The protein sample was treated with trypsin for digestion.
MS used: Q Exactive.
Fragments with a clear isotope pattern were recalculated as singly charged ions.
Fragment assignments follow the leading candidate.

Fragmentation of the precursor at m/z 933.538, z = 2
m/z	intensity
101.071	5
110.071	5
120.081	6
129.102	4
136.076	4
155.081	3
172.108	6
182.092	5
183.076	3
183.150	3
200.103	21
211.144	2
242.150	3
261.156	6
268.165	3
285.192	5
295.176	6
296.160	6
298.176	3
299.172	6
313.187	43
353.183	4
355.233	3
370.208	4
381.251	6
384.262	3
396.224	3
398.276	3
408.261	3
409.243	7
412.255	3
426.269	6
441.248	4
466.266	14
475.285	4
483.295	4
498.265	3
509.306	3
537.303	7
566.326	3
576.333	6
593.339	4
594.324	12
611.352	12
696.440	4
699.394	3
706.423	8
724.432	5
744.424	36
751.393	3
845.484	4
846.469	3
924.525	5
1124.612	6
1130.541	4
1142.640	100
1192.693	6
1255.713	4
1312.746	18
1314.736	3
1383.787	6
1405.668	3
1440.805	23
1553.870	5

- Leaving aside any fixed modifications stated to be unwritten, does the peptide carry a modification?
  None to report.

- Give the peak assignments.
  261.156 y2 +NK, 475.285 y4 +TI, 576.333 y5 +T, 744.424 y7 +PA, 845.484 y8 +T, 1142.640 y11 +PLS, 1255.713 y12 +L, 1312.746 y13 +G, 1383.787 y14 +A, 1440.805 y15 +G, 1553.870 y16 +L, 200.103 b2 +QA, 313.187 b3 +L, 426.269 b4 +L, 483.295 b5 +G, 611.352 b7 +AG, 724.432 b8 +L, 129.102 y1-H2O, 1124.612 y11-H2O, 182.092 b2-H2O, 183.076 b2-NH3, 295.176 b3-H2O, 296.160 b3-NH3, 408.261 b4-H2O, 409.243 b4-NH3, 466.266 b5-NH3, 537.303 b6-NH3, 593.339 b7-H2O, 594.324 b7-NH3, 706.423 b8-H2O, 101.071 a1, 172.108 a2, 285.192 a3, 398.276 a4, 696.440 a8, 924.525 p-H2O(2+), 183.150 int LP-CO, 211.144 int LP, 242.150 int LGA, 268.165 int GLP, 298.176 int PLS, 299.172 int LGAG, 355.233 int ALLG, 381.251 int GLPL

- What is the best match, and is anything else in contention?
  1. QALLGAGLPLSTPATTINK	99%

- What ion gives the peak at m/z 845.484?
  The annotation at m/z 845.484 is y8, which stands for the last 8 residues (TPATTINK), charge 1+.